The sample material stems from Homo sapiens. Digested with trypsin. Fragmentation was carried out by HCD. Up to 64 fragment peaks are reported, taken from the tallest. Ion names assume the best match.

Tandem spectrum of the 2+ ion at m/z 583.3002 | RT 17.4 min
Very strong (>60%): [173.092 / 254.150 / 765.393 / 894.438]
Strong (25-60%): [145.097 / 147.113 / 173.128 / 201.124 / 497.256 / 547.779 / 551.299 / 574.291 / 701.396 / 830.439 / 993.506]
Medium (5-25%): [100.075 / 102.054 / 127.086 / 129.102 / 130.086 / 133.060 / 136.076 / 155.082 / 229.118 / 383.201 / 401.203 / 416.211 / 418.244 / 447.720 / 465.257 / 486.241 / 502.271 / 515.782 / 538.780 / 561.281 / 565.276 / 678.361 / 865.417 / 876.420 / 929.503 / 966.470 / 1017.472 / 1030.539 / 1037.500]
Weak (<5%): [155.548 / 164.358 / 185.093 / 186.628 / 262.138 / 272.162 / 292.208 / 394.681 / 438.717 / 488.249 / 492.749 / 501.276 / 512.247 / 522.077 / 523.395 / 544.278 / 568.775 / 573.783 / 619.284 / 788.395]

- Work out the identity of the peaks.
  147.113 y1 +K
262.138 y2 +D
418.244 y3 +R
565.276 y4 +M(ox)
678.361 y5 +I
765.393 y6 +S
383.201 y6++
894.438 y7 +E
447.720 y7++
993.506 y8 +V
497.256 y8++
547.779 y9++ +T
173.092 b2 +AT
272.162 b3 +V
401.203 b4 +E
129.102 y1-H2O
130.086 y1-NH3
501.276 y4-CH4SO
701.396 y6-CH4SO
830.439 y7-CH4SO
876.420 y7-H2O
438.717 y7-H2O++
929.503 y8-CH4SO
465.257 y8-CH4SO++
488.249 y8-H2O++
515.782 y9-CH4SO++
538.780 y9-H2O++
155.082 b2-H2O
254.150 b3-H2O
145.097 a2
551.299 p-CH4SO++
574.291 p-H2O++
173.128 internal TV-CO
201.124 internal TV
229.118 internal VE
102.054 imm. E

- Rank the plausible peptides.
  1) ATVESIM(ox)RDK 0.99

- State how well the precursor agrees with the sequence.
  +4.3 ppm, based on a calculated m/z of 583.2977.

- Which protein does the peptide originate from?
  Phosphatidate phosphatase LPIN1 (LPIN1, Q14693), residues 536 to 545.